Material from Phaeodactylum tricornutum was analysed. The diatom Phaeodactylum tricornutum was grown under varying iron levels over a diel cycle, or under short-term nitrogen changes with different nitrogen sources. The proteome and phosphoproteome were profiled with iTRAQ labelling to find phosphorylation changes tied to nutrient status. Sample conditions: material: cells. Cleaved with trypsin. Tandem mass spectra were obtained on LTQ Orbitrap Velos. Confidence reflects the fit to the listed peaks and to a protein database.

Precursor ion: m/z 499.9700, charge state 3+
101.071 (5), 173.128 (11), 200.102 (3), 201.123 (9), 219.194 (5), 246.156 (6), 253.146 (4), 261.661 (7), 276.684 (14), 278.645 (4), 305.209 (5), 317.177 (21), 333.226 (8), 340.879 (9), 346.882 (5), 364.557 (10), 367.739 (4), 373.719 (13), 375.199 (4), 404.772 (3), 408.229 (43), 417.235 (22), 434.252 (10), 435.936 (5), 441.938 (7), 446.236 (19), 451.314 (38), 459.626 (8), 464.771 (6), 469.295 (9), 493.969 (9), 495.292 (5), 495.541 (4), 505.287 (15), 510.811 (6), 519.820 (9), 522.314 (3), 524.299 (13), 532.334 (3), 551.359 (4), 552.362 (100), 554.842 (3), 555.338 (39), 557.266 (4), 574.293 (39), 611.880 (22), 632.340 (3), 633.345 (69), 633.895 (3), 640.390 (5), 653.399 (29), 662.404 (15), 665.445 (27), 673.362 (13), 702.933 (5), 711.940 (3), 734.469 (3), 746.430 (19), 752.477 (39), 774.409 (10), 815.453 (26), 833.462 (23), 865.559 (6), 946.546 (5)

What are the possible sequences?
[iTRAQ8plex]-EAQISITK[iTRAQ8plex]
Confidence in the match: 90%

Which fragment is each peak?
101.07 immonium Q; 173.13 IS-CO internal; 200.10 AQ internal; 201.12 IS internal; 276.68 y2++; 305.21 intact tag; 333.23 y3++; 367.74 y4-H2O++; 434.25 b1+; 451.31 y1+; 493.97 p-H2O+++; 505.29 b2+; 552.36 y2+; 633.35 b3+; 665.45 y3+; 734.47 y4-H2O+; 746.43 b4+; 752.48 y4+; 815.45 b5-H2O+; 833.46 b5+; 865.56 y5+; 946.55 b6+

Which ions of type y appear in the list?
y1, y2, y3, y4 and y5.

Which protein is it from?
coproporphyrinogen oxidase (PTTT1_LOCUS49914, A0A8J9T6A5), residues 11 to 18.